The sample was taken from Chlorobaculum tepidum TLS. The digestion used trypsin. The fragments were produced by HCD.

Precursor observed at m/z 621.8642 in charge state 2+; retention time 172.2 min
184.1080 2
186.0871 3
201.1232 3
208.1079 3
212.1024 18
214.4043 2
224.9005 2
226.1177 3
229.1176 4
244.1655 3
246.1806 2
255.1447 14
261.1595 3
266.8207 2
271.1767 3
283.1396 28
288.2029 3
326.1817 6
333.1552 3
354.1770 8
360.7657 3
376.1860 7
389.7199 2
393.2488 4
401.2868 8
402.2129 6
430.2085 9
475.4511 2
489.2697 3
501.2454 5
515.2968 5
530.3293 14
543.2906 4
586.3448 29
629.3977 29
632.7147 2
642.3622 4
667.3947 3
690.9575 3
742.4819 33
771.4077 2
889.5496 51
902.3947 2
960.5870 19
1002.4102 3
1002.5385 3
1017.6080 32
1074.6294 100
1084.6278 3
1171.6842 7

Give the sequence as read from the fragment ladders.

At charge 2+, a precursor m/z of 621.8642 gives a neutral mass of 1241.714 Da.

y ladder (C-terminus first), start = water + proton (19.018):
y2 288.2029: +269.1851 = a gap that could be L/I + R
y3 401.2868: +113.0839 = L/I
y4 530.3293: +129.0425 = E
y5 629.3977: +99.0684 = V
y6 742.4819: +113.0842 = L/I
y7 889.5496: +147.0677 = F
y8 960.5870: +71.0374 = A
y9 1017.6080: +57.0210 = G
y10 1074.6294: +57.0214 = G
y11 1171.6842: +97.0548 = P
The whole peptide (MH+) lies 71.04 above the last y ion, matching A

b ions, from the N-terminus, starting at a proton (1.007):
b 226.1177: +225.1104 = a gap that could be P + Q
b 283.1396: +57.0219 = G
b 354.1770: +71.0374 = A
b 501.2454: +147.0684 = F

That gives APGGAFLVEL<gap 269.1851>; these steps do not settle the rest. L stands for leucine or isoleucine, which have the same mass.

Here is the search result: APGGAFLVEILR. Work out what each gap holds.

The gap of 269.1851 is LR, calculated 269.185.
Its calculated mass is 1241.713 Da, and the precursor gives 1241.714.

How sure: 99%
Ions assigned: 186.09: internal GGA, 201.12: internal VE-CO, 208.11: b3-H2O, 212.10: internal PGG, 226.12: b3, 229.12: internal VE, 255.14: a4, 261.16: internal FL, 271.18: y2-NH3, 283.14: b4, 288.20: y2, 326.18: a5, 333.16: internal GGAF, 354.18: b5, 401.29: y3, 430.21: internal PGGAF, 489.27: internal FLVE, 501.25: b6, 530.33: y4, 543.29: internal PGGAFL, 586.34: y11(2+), 629.40: y5, 742.48: y6, 889.55: y7, 960.59: y8, 1017.61: y9, 1074.63: y10, 1171.68: y11